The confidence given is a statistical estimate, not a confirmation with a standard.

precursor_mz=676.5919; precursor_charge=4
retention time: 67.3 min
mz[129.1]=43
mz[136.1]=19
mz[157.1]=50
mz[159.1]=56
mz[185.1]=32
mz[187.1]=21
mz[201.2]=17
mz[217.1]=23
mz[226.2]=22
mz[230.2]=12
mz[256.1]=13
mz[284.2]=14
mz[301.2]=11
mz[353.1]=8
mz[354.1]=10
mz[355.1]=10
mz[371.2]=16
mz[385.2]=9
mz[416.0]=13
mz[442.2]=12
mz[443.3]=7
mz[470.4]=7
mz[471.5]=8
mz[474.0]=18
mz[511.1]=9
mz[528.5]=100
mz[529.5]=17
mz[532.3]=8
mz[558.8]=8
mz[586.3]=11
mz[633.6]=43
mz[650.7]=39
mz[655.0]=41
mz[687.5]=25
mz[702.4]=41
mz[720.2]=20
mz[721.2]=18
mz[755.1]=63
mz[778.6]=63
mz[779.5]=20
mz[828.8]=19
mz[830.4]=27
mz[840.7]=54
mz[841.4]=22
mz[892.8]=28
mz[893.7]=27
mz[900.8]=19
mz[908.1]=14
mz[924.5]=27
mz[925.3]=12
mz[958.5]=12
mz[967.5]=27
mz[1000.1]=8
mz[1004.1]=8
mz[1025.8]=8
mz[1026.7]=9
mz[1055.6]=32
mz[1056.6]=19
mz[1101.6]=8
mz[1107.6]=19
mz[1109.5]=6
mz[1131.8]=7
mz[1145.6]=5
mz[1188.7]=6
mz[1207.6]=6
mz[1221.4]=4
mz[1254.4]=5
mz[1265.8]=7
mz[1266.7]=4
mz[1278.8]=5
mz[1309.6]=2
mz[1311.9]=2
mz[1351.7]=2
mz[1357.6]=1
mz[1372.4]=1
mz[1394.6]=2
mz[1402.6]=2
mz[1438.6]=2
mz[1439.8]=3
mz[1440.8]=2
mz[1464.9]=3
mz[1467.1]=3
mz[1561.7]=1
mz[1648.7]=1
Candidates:
1. SPWASDFKDFQEPLPQKGLEVER | 99%
Formula: C123H183N31O38
Precursor mass error: +1.6 ppm
Matched intensity: 54%
Source protein: Microtubule-associated protein 1A (Map1a, Q9QYR6)
Measured neutral mass: 2702.338 Da
Residues whose order the peaks leave open: S1-P2, S5-K8, D9-Q11, P13-L14, G18-L19, E20-R23
Peak annotations: 528.5 y9^2 | 755.1 y19^3 | 778.6 y20^3 | 159.1 immonium W | 840.7 y21^3 | 157.1 a2 or y1-18 | 633.6 y11^2 | 702.4 y6 | 655.0 b11^2 | 1055.6 y9 | 185.1 b2 | 892.8 y15^2 | 830.4 y7 | 687.5 y17^3 or b18^3 | 1056.6 y9+i | 371.2 b3 | 416.0 y7^2 | 958.5 y8 | 442.2 b4 | 511.1 b5-18 | 385.2 y3-18 | 532.3 y4 | 353.1 b3-18 | 1265.8 y11 | 1131.8 y19^2 | 1266.7 y11+i | 1309.6 b11 | 1438.6 b12 | 1648.7 b14

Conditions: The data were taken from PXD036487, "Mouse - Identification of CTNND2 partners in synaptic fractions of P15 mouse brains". The sample comes from Mus musculus. The sample: strain: Swiss; material: brain synaptic membrane fraction; time: postnatal day 15. Digestion protease: trypsin. The peptide ions were fragmented by HCD; the mass spectrometer was Orbitrap Fusion. The fragment scans are low resolution (about ±0.5 m/z).